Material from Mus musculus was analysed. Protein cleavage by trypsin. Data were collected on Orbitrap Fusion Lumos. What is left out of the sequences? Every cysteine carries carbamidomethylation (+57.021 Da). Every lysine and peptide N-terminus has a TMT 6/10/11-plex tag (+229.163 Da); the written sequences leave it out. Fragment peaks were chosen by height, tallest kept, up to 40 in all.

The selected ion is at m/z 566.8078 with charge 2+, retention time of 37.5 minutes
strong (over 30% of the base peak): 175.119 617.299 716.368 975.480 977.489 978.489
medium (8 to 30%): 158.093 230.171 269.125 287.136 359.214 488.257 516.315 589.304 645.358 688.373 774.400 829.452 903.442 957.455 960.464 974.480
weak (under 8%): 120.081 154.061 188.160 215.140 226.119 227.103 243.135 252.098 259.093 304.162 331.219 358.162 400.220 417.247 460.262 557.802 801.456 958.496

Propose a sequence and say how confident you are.
EEEVIER
Estimated confidence: confident, 99%

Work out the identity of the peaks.
y1+ 175.119, y2+ 304.162, y3+ 417.247, y4+ 516.315, y5+ 645.358, y6+ 774.400, b1+ 359.214, b2+ 488.257, b3+ 617.299, b4+ 716.368, b5+ 829.452, b6+ 958.496, y1-NH3+ 158.093, y2-NH3+ 287.136, y3-NH3+ 400.220, a1+ 331.219, a2+ 460.262, a3+ 589.304, a4+ 688.373, a5+ 801.456, precursor-H2O++ 557.802, internal IE-CO 215.140, internal IE 243.135, internal EE 259.093, internal EEV 358.162, tag ion 230.171

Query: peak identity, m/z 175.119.
Peak m/z 175.119 -> y1+: the last residue (R), charge 1+.

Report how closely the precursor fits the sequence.
Expected m/z 566.8060; deviation +3.2 ppm.